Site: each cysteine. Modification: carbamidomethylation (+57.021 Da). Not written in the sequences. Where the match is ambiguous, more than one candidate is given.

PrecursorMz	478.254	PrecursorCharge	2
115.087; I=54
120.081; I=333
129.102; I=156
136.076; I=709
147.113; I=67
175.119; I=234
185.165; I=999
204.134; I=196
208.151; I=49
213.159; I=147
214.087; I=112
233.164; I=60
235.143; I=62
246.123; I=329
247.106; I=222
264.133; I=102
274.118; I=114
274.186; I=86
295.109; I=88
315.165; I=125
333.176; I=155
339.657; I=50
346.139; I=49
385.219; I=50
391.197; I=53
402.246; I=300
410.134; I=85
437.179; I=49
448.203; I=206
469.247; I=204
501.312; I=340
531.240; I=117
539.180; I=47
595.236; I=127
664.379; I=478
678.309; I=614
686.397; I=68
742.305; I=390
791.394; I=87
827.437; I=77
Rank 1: QYYVQVR
P(correct): 0.99
Runners-up: none
Elemental formula: C44H66N12O12
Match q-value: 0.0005
Residues the ladder does not order: none
Ion assignments:
136.08: immonium Y
175.12: y1
264.13: a2
274.12: b2-H2O
274.19: y2
385.22: y3-NH3
391.20: int(YVQ)
402.25: y3
437.18: b3-H2O
469.25: prec-H2O 2+
501.31: y4
664.38: y5
827.44: y6

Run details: The proteins were cleaved with trypsin. Instrument: Q Exactive, HCD.